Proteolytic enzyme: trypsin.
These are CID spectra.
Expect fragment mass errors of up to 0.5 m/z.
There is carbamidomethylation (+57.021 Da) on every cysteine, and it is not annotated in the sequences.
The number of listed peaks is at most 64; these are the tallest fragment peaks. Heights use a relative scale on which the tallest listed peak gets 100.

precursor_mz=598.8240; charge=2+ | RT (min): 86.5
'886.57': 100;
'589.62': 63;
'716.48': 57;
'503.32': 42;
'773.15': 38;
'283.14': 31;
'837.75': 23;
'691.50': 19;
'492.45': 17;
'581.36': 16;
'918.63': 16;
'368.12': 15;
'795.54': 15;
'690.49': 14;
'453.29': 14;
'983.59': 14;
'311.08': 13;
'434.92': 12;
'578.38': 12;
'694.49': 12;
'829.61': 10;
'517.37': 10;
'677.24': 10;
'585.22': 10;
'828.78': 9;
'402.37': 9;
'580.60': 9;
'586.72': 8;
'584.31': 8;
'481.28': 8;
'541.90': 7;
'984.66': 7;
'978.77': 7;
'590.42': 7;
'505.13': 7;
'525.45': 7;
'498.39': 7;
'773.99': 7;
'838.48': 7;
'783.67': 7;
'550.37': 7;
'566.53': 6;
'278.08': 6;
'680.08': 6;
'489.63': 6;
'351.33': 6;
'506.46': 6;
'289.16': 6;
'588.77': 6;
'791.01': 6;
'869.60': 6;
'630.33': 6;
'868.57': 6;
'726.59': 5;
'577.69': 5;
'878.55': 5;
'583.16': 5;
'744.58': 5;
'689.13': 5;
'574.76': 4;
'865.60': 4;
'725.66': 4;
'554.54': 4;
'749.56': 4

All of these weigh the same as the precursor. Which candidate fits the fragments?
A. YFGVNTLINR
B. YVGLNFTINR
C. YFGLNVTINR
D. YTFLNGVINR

The peptide is YFGLNVTINR (C). The counts of b and y ions that match are 9 for A, 6 for B, 12 for C and 5 for D.

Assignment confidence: 99%
Peak assignments: 283.14 -> a2 | 289.16 -> y2 | 311.08 -> b2 | 368.12 -> b3 | 402.37 -> y3 | 453.29 -> a4 | 481.28 -> b4 | 503.32 -> y4 | 517.37 -> y9++ | 578.38 -> b5-NH3 | 589.62 -> prec-H2O++ | 694.49 -> b6 | 716.48 -> y6 | 795.54 -> b7 | 829.61 -> y7 | 868.57 -> y8-H2O | 869.60 -> y8-NH3 | 886.57 -> y8